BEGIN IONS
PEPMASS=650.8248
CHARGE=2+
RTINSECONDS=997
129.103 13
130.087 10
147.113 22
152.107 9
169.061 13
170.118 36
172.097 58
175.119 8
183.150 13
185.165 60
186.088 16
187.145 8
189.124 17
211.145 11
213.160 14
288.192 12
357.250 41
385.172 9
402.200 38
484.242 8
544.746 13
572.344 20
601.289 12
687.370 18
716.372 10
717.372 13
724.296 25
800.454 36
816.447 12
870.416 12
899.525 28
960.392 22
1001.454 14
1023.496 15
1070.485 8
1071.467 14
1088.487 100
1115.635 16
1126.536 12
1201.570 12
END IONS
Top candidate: KTFK[hydroxyisobutyryl]NAC[Carbamidomethyl]SMK
Reliability: 20%
Other candidates: K[hydroxyisobutyryl]TFKNAC[Carbamidomethyl]SMK - 15%
The peaks do not settle the modification site.
Neutral mass: 1299.635 Da
Ions assigned under the best match:
| m/z | ion |
|---|---|
| 147.113 | y1 |
| 1023.496 | b8 |
| 129.103 | y1-H2O |
| 130.087 | y1-NH3 |
| 687.370 | b5-H2O |

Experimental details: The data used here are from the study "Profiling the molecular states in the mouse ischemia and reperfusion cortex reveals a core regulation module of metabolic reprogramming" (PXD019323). The biological material was derived from Mus musculus. Proteins were proteolysed with trypsin. Instrument and fragmentation method: Q Exactive Plus, HCD.